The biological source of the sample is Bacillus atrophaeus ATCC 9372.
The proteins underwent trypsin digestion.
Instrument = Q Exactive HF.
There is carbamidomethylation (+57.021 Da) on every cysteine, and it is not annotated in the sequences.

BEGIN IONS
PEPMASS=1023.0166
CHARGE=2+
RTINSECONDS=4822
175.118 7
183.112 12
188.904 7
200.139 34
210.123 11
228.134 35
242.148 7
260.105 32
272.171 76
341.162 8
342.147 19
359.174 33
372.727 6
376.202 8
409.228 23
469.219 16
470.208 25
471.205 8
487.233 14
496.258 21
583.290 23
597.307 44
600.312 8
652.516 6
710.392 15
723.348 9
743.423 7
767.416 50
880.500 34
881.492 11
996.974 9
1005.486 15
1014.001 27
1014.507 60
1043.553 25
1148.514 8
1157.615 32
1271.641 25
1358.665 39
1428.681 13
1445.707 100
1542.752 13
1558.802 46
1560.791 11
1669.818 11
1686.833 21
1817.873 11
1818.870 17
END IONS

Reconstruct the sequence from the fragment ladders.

Neutral mass 2044.019 Da (precursor m/z 1023.0166, 2+).

y ions, from the C-terminus, starting at water plus a proton (19.018):
y1 175.118: +156.100 = R
y2 272.171: +97.053 = P
y3 409.228: +137.057 = H
y4 496.258: +87.030 = S
y5 597.307: +101.049 = T
y6 710.392: +113.085 = L/I
y7 767.416: +57.024 = G
y8 880.500: +113.084 = L/I
y9 1043.553: +163.053 = Y
y10 1157.615: +114.062 = N
y11 1271.641: +114.026 = N
y12 1358.665: +87.024 = S
y13 1445.707: +87.042 = S
y14 1558.802: +113.095 = L/I
Final y -> MH+: 486.22 = a gap (residues unknown)

b series, read from the N-terminus, beginning at a proton (1.007):
b2 228.134: +227.127 = a gap that could be A + R, or L/I + N, or Q + V
b3 359.174: +131.040 = M
b4 487.233: +128.059 = Q
b5 600.312: +113.079 = L/I

Combined: [227.127 Da]MQLSSNNYLGLTSHPR. These steps give only the mass of each gap. L is written for L/I.

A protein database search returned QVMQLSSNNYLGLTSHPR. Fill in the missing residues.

The gap of 227.127 is QV, calculated 227.127.
The peptide's calculated mass is 2044.016 Da.

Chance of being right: 0.99
What each peak is:
y1	175.118
y2	272.171
y3	409.228
y4	496.258
y5	597.307
y6	710.392
y7	767.416
y8	880.500
y9	1043.553
y10	1157.615
y11	1271.641
y12	1358.665
y13	1445.707
y13^2	723.348
y14	1558.802
y15	1686.833
y16	1817.873
b2	228.134
b3	359.174
b4	487.233
b5	600.312
y13-17	1428.681
y15-17	1669.818
b2-18	210.123
b3-18	341.162
b3-17	342.147
b4-18	469.219
b4-17	470.208
b5-17	583.290
b10-17	1148.514
a2	200.139
prec-18^2	1014.001
prec-17^2	1014.507
int. QL	242.148
int. MQ	260.105
y16 iso1	1818.870